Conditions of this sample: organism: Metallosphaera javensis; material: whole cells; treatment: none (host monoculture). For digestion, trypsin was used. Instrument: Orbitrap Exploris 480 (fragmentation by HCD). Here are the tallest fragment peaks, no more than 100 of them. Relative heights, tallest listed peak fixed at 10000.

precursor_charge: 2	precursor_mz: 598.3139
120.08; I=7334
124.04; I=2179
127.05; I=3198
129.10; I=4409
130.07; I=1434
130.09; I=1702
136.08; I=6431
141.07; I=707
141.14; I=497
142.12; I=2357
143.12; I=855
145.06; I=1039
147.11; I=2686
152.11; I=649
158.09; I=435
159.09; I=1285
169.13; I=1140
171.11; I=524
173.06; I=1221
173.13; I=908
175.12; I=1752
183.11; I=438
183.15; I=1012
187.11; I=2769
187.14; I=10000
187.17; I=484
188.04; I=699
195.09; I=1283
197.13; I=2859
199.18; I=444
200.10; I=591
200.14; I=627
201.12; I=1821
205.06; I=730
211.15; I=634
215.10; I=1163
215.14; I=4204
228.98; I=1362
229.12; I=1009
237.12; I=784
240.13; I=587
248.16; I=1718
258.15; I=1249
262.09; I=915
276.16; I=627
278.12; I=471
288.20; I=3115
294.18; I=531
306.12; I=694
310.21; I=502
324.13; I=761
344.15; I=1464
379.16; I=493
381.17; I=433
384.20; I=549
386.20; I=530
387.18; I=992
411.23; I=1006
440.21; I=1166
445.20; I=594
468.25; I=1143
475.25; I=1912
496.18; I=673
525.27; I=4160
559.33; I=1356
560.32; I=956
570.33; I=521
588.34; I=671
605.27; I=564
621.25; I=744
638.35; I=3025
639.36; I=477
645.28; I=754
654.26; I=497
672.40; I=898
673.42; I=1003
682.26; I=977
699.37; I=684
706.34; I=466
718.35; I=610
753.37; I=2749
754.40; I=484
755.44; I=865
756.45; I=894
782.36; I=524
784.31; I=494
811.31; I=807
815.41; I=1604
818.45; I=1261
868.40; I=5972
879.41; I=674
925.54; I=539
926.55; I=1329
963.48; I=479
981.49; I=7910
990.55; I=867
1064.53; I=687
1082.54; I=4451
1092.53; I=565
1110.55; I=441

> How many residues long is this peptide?
It contains 11 residues.

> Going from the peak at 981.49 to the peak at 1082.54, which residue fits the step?
The two peaks differ by 101.05; this matches threonine (T), residue mass 101.05.

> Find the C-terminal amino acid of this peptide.
Lysine, K.

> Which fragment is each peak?
147.11  y1 +K
248.16  y2 +T
411.23  y3 +Y
468.25  y4 +G
525.27  y5 +G
638.35  y6 +I
753.37  y7 +D
868.40  y8 +D
981.49  y9 +L
1082.54  y10 +T
215.14  b2 +IT
129.10  y1-18
130.09  y1-17
963.48  y9-18
1064.53  y10-18
197.13  b2-18
310.21  b3-18
187.14  a2
143.12  IG-28 internal
171.11  IG internal
201.12  LD-28 internal
229.12  LD internal
344.15  LDD internal
379.16  GGYT internal
445.20  TLDD internal
136.08  Imm-Y

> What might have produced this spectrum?
ITLDDIGGYTK
Probability: 0.99
Competing matches: none found